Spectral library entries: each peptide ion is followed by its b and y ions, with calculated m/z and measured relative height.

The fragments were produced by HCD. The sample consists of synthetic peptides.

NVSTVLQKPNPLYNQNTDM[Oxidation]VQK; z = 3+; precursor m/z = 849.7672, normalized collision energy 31
(147.113 8) [y1]
(214.119 100) [b2]
(275.171 14) [y2]
(301.151 15) [b3]
(374.240 10) [y3]
(402.198 7) [b4]
(501.267 7) [b5]
(521.275 14) [y4]
(541.304 2) [b10^2]
(589.830 2) [b11^2]
(614.351 4) [b6]
(636.302 6) [y5]
(733.851 10) [y12^2]
(737.350 13) [y6]
(742.409 4) [b7]
(839.399 9) [y14^2]
(851.393 20) [y7]
(870.504 2) [b8]
(903.446 17) [y15^2]
(967.475 5) [y16^2]
(979.451 7) [y8]
(1024.017 20) [y17^2]
(1073.552 6) [y18^2]
(1081.600 9) [b10]
(1093.494 24) [y9]
(1124.076 7) [y19^2]
(1167.592 29) [y20^2]
(1256.558 18) [y10]
(1466.694 9) [y12]
(1677.790 20) [y14]
(1805.885 3) [y15]

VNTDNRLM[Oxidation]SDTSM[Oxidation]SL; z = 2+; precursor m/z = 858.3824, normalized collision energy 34
(132.102 27) [y1]
(214.119 98) [b2]
(219.134 72) [y2]
(315.166 17) [b3]
(366.169 50) [y3]
(430.193 11) [b4]
(453.201 16) [y4]
(480.732 7) [b8^2]
(544.236 4) [b5]
(554.249 8) [y5]
(581.761 14) [b10^2]
(632.285 9) [b11^2]
(643.789 8) [y11^2]
(675.801 6) [b12^2]
(700.337 67) [b6]
(813.421 42) [b7]
(960.457 81) [b8]
(1047.489 17) [b9]
(1162.516 100) [b10]
(1172.529 6) [y10]
(1263.563 46) [b11]
(1286.572 32) [y11]
(1350.595 37) [b12]
(1497.631 6) [b13]
(1502.646 10) [y13]

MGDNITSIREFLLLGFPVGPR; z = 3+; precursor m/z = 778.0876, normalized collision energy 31
(175.119 3) [y1]
(189.069 5) [b2]
(263.161 13) [y5^2]
(304.096 7) [b3]
(329.193 4) [y3]
(336.695 4) [y6^2]
(418.139 13) [b4]
(421.748 2) [y8^2]
(428.262 2) [y4]
(525.314 48) [y5]
(531.223 12) [b5]
(559.269 6) [b10^2]
(632.271 2) [b6]
(632.803 13) [b11^2]
(672.383 18) [y6]
(689.345 15) [b12^2]
(729.404 100) [y7]
(745.887 7) [b13^2]
(750.938 8) [y13^2]
(802.429 2) [b14^2]
(807.480 4) [y14^2]
(842.488 47) [y8]
(850.996 18) [y15^2]
(901.520 83) [y16^2]
(955.572 21) [y9]
(958.062 13) [y17^2]
(1015.083 10) [y18^2]
(1068.656 4) [y10]
(1072.597 11) [y19^2]
(1101.108 20) [y20^2]
(1117.531 4) [b10]
(1264.599 7) [b11]
(1377.683 10) [b12]
(1490.767 6) [b13]

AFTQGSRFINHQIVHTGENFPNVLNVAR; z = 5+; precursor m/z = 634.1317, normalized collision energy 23
(173.116 1) [y3^2]
(175.119 3) [y1]
(219.113 2) [b2]
(230.137 3) [y4^2]
(246.156 10) [y2]
(286.679 13) [y5^2]
(320.160 1) [b3]
(336.214 3) [y6^2]
(345.224 14) [y3]
(441.761 18) [y8^2]
(459.267 100) [y4]
(515.296 1) [y9^2]
(572.352 68) [y5]
(613.320 1) [b16^3]
(630.318 9) [b11^2]
(636.674 3) [y17^3]
(671.420 13) [y6]
(675.341 2) [b18^3]
(694.347 3) [b12^2]
(713.356 40) [b19^3]
(720.375 1) [y19^3]
(750.889 1) [b13^2]
(762.379 67) [b20^3]
(785.463 7) [y7]
(794.729 3) [b21^3]
(800.423 2) [b14^2]
(832.744 67) [b22^3]
(865.767 21) [b23^3]
(868.953 1) [b15^2]
(882.516 4) [y8]
(1069.530 2) [b19^2]
(1143.064 8) [b20^2]
(1248.612 2) [b22^2]

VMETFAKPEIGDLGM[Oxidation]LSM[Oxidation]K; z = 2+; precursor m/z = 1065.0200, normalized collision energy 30
(231.116 11) [b2]
(294.148 8) [y2]
(360.159 14) [b3]
(381.180 11) [y3]
(461.206 13) [b4]
(494.264 5) [y4]
(608.275 9) [b5]
(679.312 13) [b6]
(698.321 3) [y6]
(725.868 4) [y13^2]
(807.407 5) [b7]
(811.405 8) [y7]
(885.444 3) [y16^2]
(918.450 5) [b17^2]
(949.966 4) [y17^2]
(983.454 10) [y9]
(1033.502 100) [b9]
(1096.538 3) [y10]
(1146.586 4) [b10]
(1318.635 6) [b12]
(1322.633 36) [y12]
(1450.728 5) [y13]
(1521.765 3) [y14]

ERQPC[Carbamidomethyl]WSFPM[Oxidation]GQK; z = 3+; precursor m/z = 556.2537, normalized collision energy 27
(147.113 12) [y1]
(286.151 4) [b2]
(288.644 26) [y5^2]
(332.193 4) [y3]
(362.178 8) [y6^2]
(414.210 12) [b3]
(472.706 12) [b7^2]
(576.281 100) [y5]
(671.293 31) [b5]
(723.349 34) [y6]
(810.381 51) [y7]
(857.372 9) [b6]
(944.404 12) [b7]
(996.461 14) [y8]
(1091.473 7) [b8]

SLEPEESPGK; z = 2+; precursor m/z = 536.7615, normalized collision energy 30
(147.113 2) [y1]
(201.123 59) [b2]
(204.134 2) [y2]
(301.187 23) [y3]
(330.166 10) [b3]
(372.182 35) [y7^2]
(388.219 16) [y4]
(436.703 1) [y8^2]
(517.262 8) [y5]
(646.304 7) [y6]
(743.357 100) [y7]
(872.400 22) [y8]

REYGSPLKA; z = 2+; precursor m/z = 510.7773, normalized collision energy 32
(218.150 32) [y2]
(286.151 1) [b2]
(297.138 2) [b5^2]
(331.234 1) [y3]
(345.664 2) [b6^2]
(428.287 2) [y4]
(449.214 1) [b3]
(466.253 1) [b8^2]
(506.236 3) [b4]
(593.268 45) [b5]
(690.321 3) [b6]
(803.405 100) [b7]
(931.500 1) [b8]

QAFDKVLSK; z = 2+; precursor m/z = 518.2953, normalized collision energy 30
(147.113 70) [y1]
(200.103 33) [b2]
(234.145 100) [y2]
(287.700 3) [y5^2]
(345.213 9) [y6^2]
(347.171 8) [b3]
(347.229 50) [y3]
(418.747 34) [y7^2]
(445.243 10) [b8^2]
(446.297 31) [y4]
(454.266 19) [y8^2]
(574.392 40) [y5]
(689.419 45) [y6]
(802.446 5) [b7]
(836.488 87) [y7]
(889.478 8) [b8]
(907.525 21) [y8]